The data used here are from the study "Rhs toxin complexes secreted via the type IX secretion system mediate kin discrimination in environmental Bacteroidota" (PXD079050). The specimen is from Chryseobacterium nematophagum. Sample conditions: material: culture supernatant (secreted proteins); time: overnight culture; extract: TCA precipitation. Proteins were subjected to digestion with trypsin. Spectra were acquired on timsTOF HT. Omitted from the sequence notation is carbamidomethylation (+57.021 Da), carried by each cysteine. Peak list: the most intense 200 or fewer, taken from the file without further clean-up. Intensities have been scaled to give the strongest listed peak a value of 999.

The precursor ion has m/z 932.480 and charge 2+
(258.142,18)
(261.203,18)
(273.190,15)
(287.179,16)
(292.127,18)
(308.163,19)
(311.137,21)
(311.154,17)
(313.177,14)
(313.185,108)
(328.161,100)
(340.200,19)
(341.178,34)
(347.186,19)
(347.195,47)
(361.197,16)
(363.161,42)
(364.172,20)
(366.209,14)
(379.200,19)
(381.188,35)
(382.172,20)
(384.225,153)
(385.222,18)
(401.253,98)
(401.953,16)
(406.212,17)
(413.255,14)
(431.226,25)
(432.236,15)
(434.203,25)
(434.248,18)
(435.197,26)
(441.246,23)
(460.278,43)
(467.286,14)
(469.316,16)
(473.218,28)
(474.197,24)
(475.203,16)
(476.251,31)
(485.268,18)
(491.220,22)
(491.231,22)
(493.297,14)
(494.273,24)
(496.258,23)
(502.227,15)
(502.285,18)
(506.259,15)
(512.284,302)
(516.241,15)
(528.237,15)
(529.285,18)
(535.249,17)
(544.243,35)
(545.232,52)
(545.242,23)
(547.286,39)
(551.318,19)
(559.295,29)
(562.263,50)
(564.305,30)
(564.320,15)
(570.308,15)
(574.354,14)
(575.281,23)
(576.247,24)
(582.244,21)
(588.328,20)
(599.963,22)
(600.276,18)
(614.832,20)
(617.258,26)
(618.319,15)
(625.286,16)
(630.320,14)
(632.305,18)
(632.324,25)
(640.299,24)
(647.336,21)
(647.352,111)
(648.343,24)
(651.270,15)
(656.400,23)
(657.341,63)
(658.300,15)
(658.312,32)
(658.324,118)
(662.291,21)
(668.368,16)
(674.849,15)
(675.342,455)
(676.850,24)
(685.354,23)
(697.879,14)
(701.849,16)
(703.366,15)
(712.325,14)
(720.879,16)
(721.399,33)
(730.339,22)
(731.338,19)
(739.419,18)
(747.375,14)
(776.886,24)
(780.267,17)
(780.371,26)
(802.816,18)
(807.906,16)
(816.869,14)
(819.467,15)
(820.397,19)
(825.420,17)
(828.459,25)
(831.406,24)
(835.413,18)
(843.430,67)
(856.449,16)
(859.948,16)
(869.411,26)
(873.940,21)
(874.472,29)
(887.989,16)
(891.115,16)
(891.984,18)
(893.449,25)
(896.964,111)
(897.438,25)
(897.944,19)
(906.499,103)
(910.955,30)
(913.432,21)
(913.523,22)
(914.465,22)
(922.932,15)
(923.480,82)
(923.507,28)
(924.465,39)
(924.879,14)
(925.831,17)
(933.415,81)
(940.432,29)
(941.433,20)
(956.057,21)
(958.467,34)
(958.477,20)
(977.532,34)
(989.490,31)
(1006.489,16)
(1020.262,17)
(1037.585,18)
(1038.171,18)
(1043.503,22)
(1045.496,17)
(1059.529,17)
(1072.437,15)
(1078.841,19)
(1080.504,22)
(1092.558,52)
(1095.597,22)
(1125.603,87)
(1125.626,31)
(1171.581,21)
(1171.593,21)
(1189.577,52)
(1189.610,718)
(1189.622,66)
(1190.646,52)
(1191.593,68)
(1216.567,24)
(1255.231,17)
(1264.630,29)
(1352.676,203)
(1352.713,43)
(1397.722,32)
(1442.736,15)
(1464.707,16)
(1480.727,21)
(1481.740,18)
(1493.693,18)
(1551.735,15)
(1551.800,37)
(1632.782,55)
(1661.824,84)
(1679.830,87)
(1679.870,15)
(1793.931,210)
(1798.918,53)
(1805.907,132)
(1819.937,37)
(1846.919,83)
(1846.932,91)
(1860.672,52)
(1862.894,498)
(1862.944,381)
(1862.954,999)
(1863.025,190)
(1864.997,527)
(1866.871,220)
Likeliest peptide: ALQAQYPDASVM(+15.99)LIAEK, high, 99%
Monoisotopic mass: 1862.9448 Da | Intensity explained: 32% | Bond coverage: 12 of 16 | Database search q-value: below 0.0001 | Order taken from the database: V11-L13, A15-K17
Explained peaks: 347.20: y3 | 460.28: y4 | 819.47: y7 | 906.50: y8 | 977.53: y9 | 1092.56: y10 | 1189.61: y11 | 1352.68: y12 | 676.85: y12^2 | 1480.73: y13 | 1551.80: y14 | 1679.83: y15 | 896.96: y16^2 | 313.19: b3 | 384.23: b4 | 512.28: b5 | 675.34: b6 | 958.47: b9 | 1045.50: b10 | 258.14: y2-H2O | 656.40: y6-CH4SO | 703.37: y6-NH3 | 1125.63: y11-CH4SO | 1171.59: y11-H2O | 1661.82: y15-H2O | 831.41: y15-H2O^2 | 366.21: b4-H2O | 494.27: b5-H2O | 657.34: b6-H2O | 658.32: b6-NH3 | 869.41: b8-H2O | 647.35: a6 | 923.48: parent-H2O^2 | 328.16: internal-QAQ | 441.25: internal-LQAQ | 617.26: internal-PDASVM(+15.99) | 1481.74: y13 M+1